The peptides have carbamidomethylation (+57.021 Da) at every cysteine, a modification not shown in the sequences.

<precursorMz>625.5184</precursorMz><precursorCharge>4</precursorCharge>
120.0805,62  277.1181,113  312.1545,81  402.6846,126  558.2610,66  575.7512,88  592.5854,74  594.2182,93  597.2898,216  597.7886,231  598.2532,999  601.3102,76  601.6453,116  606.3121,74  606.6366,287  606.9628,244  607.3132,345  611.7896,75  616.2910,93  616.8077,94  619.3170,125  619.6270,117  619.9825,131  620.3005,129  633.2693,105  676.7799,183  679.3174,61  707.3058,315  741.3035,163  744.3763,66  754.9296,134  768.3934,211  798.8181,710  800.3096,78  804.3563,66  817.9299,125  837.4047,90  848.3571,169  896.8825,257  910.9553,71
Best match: FEMEGLPVDESDSCCFQHRR (highly likely, 90%)
Molecular formula: C103H155N31O36S3
Monoisotopic mass: 2498.0413 Da
Mass error: +1.3 ppm
Matched intensity: 50%
Bond coverage: 9 of 19
Observed mass: 2498.044 Da
Order not fixed by the main ion series: F1-E2, M3-G5, S13-R20
Assigned peaks: 120.08 [F immonium]; 277.12 [b2]; 312.15 [int. PVD]; 575.75 [y8++]; 594.22 [b5]; 598.25 [y14+++]; 633.27 [y9++]; 676.78 [y10++]; 707.31 [b6]; 741.30 [y11++]; 798.82 [y12++]; 804.36 [b7]; 848.36 [y13++]; 896.88 [y14++]

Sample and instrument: Sample conditions: run type: standard. The spectra were recorded with HCD fragmentation. These are synthetic peptides, not a digest.